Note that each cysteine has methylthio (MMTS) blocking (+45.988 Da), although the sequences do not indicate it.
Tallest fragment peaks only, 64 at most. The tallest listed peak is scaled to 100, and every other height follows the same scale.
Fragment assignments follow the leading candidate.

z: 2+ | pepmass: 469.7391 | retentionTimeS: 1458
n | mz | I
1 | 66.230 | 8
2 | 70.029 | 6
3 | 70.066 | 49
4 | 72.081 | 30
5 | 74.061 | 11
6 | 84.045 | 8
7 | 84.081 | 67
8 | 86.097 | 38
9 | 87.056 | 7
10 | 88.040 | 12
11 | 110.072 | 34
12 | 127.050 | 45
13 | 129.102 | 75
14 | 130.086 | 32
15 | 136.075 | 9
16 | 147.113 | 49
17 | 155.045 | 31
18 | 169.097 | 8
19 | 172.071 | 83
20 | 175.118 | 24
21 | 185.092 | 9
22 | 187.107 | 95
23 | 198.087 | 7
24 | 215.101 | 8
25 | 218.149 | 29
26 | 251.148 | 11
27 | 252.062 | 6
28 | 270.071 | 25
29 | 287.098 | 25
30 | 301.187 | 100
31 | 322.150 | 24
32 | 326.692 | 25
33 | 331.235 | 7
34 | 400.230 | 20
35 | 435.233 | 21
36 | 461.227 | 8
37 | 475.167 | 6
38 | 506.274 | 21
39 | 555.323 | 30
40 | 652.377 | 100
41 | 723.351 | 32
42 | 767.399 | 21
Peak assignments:
70.066,immonium P
84.081,immonium K-NH3
86.097,immonium L/I
87.056,immonium N
88.040,immonium D
110.072,immonium H
129.102,y1-H2O
130.086,y1-NH3
147.113,y1
155.045,b2-NH3
172.071,b2
185.092,int PS
218.149,y2
251.148,int HI
270.071,b3-NH3
287.098,b3
322.150,int PSH
326.692,y6 2+
331.235,y3
435.233,int PSHI
461.227,prec-NH3 2+
506.274,int PSHIA
555.323,y5
652.377,y6
767.399,y7
Shortlist:
1. GNDPSHIAK, 99%
Modifications: none
Precursor error: +2.0 ppm
Bonds covered: 6 of 8
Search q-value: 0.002
Cleavage: one end was not made by the enzyme

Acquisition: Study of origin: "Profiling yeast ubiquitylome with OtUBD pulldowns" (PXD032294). The sample was prepared from Saccharomyces cerevisiae. Conditions of this sample: material: whole cell lysate, affinity pulldown eluate; medium: YPD; time: mid-exponential phase. The proteins had been digested by trypsin. The mass spectrometer used for acquisition was Q Exactive.